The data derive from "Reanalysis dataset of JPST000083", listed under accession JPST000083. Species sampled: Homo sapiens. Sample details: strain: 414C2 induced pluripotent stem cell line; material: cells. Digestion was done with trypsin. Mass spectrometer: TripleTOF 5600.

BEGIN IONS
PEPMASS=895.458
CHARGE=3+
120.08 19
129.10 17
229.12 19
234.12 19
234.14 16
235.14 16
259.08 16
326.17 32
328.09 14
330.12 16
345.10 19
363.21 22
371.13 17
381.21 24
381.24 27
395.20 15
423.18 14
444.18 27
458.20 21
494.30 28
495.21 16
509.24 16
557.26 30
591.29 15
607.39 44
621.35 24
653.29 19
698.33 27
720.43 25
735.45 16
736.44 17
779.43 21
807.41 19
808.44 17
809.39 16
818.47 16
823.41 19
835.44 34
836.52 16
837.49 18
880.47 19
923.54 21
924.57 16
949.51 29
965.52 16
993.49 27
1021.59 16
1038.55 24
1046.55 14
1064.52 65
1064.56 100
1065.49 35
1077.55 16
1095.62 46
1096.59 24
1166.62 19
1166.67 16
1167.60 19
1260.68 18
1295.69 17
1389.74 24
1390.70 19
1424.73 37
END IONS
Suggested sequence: DNDVLLHWAPVEEAGDSTQILFSK
Assignment confidence: 99%
Modified residues: none; Monoisotopic mass: 2683.3130 Da; Share of listed intensity explained: 40%; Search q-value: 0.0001; Species: Homo sapiens; Observed mass: 2683.352 Da; Order not shown by the fragments: D1-D3, L6-H7, P10-V11, A14-G15, S17-T18, L21-F22, S23-K24
Peak identities:
y2 234.14
b3 345.10
y3-H2O 363.21
b7-H2O++ 395.20
b4 444.18
y4 494.30
b5 557.26
y5 607.39
y6 735.45
b7 807.41
y7-H2O 818.47
y8 923.54
b8 993.49
y9 1038.55
b9 1064.52
y19++ 1064.56
y10-H2O 1077.55
y11 1166.62
y12 1295.69
y13 1424.73